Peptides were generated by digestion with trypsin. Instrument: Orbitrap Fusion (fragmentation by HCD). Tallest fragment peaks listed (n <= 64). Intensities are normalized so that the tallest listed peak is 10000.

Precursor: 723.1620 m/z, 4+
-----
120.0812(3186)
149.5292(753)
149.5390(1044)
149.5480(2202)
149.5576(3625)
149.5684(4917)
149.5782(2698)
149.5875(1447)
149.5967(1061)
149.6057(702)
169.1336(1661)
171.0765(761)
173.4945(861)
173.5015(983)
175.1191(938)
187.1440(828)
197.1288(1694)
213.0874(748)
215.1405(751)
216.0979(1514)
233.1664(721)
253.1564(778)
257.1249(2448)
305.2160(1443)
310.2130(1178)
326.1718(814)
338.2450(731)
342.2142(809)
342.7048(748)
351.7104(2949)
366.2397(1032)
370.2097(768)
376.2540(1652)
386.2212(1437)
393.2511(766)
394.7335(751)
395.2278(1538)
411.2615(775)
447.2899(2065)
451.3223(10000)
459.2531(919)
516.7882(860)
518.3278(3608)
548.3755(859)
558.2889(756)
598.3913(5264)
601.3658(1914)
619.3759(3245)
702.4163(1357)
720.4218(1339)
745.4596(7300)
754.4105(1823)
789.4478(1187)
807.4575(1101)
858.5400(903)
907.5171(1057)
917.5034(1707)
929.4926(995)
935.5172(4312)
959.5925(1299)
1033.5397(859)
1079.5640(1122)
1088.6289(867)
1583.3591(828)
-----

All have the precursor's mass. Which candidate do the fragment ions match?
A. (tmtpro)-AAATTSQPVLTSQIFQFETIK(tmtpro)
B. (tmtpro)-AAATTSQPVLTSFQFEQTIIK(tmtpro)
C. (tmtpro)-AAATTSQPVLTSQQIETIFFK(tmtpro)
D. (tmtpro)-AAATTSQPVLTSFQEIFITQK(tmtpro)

Pick C, (tmtpro)-AAATTSQPVLTSQQIETIFFK(tmtpro). The number of matched b and y ions is 8 for A, 8 for B, 14 for C and 8 for D.

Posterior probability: 0.99
Ion assignments: immonium F at 120.0812; int. PV-CO at 169.1336; int. LT-CO at 187.1440; int. PV at 197.1288; int. LT at 215.1405; int. SQ at 216.0979; int. QQ at 257.1249; whole tag at 305.2160; int. PVL at 310.2130; int. QQI at 370.2097; b1+ at 376.2540; int. PVLT at 411.2615; b2+ at 447.2899; y1+ at 451.3223; b3+ at 518.3278; y2+ at 598.3913; y7++ at 601.3658; b4+ at 619.3759; b5-H2O+ at 702.4163; b5+ at 720.4218; y3+ at 745.4596; b6-H2O+ at 789.4478; b6+ at 807.4575; y4+ at 858.5400; a7+ at 907.5171; b7-H2O+ at 917.5034; b7+ at 935.5172; y5+ at 959.5925; y6+ at 1088.6289